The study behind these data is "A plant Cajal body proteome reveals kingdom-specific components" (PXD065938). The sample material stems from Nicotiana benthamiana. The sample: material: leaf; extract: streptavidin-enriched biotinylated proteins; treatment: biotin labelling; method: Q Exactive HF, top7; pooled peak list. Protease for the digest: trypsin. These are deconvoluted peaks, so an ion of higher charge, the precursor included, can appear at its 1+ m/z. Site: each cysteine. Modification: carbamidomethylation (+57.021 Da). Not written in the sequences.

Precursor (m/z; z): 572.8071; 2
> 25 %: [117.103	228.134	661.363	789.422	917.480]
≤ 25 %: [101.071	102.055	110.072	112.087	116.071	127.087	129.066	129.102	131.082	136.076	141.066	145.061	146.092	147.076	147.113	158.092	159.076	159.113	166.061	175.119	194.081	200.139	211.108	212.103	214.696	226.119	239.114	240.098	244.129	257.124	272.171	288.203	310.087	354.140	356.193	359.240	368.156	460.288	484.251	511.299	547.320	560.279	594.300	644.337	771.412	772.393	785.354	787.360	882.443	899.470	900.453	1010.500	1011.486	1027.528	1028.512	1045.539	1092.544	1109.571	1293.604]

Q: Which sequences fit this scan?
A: VQQQNSTALR - almost certain, 99%

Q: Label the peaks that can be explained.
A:
| m/z | ion |
|---|---|
| 101.071 | Q immonium |
| 112.087 | R-NH3 immonium |
| 158.092 | y_1-NH3 |
| 175.119 | y_1 |
| 200.139 | a_2 |
| 211.108 | b_2-NH3 |
| 228.134 | b_2 |
| 257.124 | int. QQ |
| 288.203 | y_2 |
| 356.193 | b_3 |
| 359.240 | y_3 |
| 460.288 | y_4 |
| 484.251 | b_4 |
| 547.320 | y_5 |
| 644.337 | y_6-NH3 |
| 661.363 | y_6 |
| 771.412 | y_7-H2O |
| 772.393 | y_7-NH3 |
| 789.422 | y_7 |
| 899.470 | y_8-H2O |
| 900.453 | y_8-NH3 |
| 917.480 | y_8 |
| 1027.528 | y_9-H2O |
| 1028.512 | y_9-NH3 |
| 1045.539 | y_9 |

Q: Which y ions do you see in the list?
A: y1, y2, y3, y4, y5, y6, y7, y8 and y9.